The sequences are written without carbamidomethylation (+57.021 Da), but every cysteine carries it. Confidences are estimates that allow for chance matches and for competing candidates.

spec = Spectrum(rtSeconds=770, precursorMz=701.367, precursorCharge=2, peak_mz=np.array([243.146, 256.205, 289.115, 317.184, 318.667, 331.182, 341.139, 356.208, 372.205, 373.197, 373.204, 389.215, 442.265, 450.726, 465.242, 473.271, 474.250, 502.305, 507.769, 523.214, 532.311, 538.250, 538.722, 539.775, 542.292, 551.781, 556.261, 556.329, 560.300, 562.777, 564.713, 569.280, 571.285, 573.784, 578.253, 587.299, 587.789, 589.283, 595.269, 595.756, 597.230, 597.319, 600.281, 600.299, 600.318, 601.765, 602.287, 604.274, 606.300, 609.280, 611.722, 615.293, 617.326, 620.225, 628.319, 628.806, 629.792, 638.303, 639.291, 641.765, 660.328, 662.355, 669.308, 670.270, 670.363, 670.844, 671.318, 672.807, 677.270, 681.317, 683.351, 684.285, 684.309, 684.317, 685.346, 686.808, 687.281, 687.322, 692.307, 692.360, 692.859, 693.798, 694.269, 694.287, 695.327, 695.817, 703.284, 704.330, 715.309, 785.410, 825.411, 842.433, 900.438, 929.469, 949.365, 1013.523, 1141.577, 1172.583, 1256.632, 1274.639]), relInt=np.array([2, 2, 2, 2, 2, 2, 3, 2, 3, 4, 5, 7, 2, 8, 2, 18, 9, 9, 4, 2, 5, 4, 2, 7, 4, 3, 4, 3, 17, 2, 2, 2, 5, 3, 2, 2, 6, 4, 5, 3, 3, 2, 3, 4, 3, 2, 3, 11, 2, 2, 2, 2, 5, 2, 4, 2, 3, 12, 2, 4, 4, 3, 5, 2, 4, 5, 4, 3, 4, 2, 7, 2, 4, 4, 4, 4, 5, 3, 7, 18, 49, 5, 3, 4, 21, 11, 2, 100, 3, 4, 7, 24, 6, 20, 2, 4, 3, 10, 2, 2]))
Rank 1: KTSGVSPQDIQNK (confidence 99%)
Mods: none | Theoretical neutral mass: 1400.7260 Da | Cleavages seen: 10 of 12 | Measured neutral mass: 1400.719 Da | Order not fixed by the main ion series: K1-T2, G4-V5
Explained peaks:
243.146: y2-H2O
317.184: b3
373.197: y6^2+
389.215: y3
450.726: b9^2+
465.242: y8^2+
473.271: b5
502.305: y4
532.311: a6
542.292: b6-H2O
560.300: b6
562.777: b11-NH3^2+
571.285: b11^2+
600.299: y5-NH3
617.326: y5
628.319: b12^2+
628.806: y12-NH3^2+
692.360: parent-H2O^2+
692.859: parent-NH3^2+
785.410: b8
825.411: y7-NH3
842.433: y7
900.438: b9
929.469: y8
1013.523: b10
1141.577: b11
1172.583: y11
1256.632: y12-NH3

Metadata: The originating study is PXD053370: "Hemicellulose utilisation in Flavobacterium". The biological source of the sample is Flavobacterium sp. F52. The sample: strain: DSM2064 (UW101); material: whole cells; medium: minimal A medium with xyloglucan. Proteins were digested with trypsin. Spectra from Orbitrap Fusion.